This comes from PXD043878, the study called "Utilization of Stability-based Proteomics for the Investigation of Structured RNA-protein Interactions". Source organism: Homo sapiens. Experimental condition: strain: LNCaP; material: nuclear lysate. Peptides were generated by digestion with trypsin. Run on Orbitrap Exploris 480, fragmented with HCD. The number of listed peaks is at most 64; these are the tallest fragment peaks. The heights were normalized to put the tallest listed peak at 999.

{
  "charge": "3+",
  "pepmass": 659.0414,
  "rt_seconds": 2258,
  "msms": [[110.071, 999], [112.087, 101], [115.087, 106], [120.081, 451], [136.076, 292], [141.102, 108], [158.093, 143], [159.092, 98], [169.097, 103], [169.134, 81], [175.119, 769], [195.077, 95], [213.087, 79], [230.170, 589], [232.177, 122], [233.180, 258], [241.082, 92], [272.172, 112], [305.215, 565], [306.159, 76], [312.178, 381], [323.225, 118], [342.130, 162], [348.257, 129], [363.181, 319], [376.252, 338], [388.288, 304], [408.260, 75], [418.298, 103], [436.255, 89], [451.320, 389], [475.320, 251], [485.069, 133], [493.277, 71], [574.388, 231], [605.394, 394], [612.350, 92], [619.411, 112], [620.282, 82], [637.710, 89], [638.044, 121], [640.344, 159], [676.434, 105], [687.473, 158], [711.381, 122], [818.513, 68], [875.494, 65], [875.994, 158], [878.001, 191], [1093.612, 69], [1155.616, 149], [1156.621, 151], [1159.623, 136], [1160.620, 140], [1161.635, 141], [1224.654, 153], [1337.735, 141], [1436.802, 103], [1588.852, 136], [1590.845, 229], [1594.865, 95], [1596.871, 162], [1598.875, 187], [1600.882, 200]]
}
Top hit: [TMTpro]-AVVLMGK[TMTpro]NTM[Oxidation]MR - 80% / [TMTpro]-AVVLM[Oxidation]GK[TMTpro]NTMMR - 15% / [TMTpro]-AVVLMGK[TMTpro]NTMM[Oxidation]R - 5%
The site of the modification is ambiguous.
Organism: Homo sapiens
Assignments for the leading candidate: 112.087 is R-NH3 immonium, 158.093 is y1-NH3+, 175.119 is y1+, 305.215 is whole tag, 306.159 is y2+, 348.257 is a1+, 376.252 is b1+, 475.320 is b2+, 574.388 is b3+, 637.710 is precursor-CH4SO+++, 638.044 is precursor-CH4SO+++ isotope, 687.473 is b4+, 818.513 is b5+, 1093.612 is y7-CH4SO+, 1224.654 is y8-CH4SO+, 1337.735 is y9-CH4SO+, 1436.802 is y10-CH4SO+